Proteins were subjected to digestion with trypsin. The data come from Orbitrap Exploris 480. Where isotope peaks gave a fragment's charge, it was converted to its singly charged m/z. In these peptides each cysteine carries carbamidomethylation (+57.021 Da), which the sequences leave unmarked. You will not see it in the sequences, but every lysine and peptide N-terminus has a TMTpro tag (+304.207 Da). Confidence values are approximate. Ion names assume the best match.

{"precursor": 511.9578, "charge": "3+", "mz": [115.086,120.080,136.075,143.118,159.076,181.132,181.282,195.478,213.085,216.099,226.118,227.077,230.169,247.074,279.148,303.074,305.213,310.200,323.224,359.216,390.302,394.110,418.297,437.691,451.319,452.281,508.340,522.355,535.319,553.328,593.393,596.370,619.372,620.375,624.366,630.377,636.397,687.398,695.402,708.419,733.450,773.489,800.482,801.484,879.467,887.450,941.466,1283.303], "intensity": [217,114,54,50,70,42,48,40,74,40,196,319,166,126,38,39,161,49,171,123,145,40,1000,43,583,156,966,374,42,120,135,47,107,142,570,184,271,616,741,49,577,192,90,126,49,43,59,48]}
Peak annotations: 120.080 -> imm F, 305.213 -> whole tag, 451.319 -> y1, 452.281 -> b1, 522.355 -> y2, 535.319 -> b2-H2O, 553.328 -> b2, 593.393 -> y3, 596.370 -> a3, 624.366 -> b3, 695.402 -> b4, 708.419 -> y4, 941.466 -> b6
Top candidate: FTAAMDAAK
Confidence: confident, 99%
Lower-ranked matches: none close
Chemical formula: C56[13C]14H114N12[15N]4O19S | Calculated mass: 1532.8518 Da | Precursor error: -0.1 ppm | Intensity explained: 33% | Backbone bonds with an ion: 8 of 8 | Precursor neutral mass: 1532.852 Da